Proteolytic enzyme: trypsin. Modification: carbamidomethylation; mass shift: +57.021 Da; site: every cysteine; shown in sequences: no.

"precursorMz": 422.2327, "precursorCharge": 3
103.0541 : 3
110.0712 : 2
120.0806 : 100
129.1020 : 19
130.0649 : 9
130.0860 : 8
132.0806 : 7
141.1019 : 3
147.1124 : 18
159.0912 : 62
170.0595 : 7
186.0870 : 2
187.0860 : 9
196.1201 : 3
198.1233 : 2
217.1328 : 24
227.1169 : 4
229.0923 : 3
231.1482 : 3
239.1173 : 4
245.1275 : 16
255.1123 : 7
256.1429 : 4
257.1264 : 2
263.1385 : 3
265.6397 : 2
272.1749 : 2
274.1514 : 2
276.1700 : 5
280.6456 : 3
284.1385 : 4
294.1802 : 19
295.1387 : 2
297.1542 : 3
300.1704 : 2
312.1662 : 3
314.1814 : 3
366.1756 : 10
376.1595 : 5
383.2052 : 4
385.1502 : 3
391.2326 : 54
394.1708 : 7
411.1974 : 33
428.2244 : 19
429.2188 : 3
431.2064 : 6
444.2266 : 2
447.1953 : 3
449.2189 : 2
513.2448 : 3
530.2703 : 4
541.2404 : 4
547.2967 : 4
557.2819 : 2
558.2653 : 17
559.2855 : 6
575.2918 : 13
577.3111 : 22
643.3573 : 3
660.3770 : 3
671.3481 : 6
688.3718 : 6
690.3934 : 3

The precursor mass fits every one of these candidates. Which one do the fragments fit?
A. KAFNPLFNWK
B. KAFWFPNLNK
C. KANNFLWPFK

Option C: KANNFLWPFK. For the b and y ions, the match counts are 1 for A, 1 for B and 10 for C.

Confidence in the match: confident, 99%
Ion assignments:
120.0806  F immonium
129.1020  y1-H2O+
130.0860  y1-NH3+
147.1124  y1+
159.0912  W immonium
186.0870  int AN
196.1201  y3++
217.1328  int PF-CO
229.0923  int NN
245.1275  int PF
256.1429  int WP-CO
272.1749  int LW-CO
276.1700  y2-H2O+
280.6456  y4-NH3++
284.1385  int WP
294.1802  y2+
297.1542  b3-NH3+
300.1704  int LW
314.1814  b3+
376.1595  int NNF
391.2326  y3+
411.1974  b4-NH3+
428.2244  b4+
429.2188  b7-NH3++
431.2064  int WPF
447.1953  int ANNF
547.2967  a5+
557.2819  b5-H2O+
558.2653  b5-NH3+
575.2918  b5+
577.3111  y4+
660.3770  a6+
671.3481  b6-NH3+
688.3718  b6+
690.3934  y5+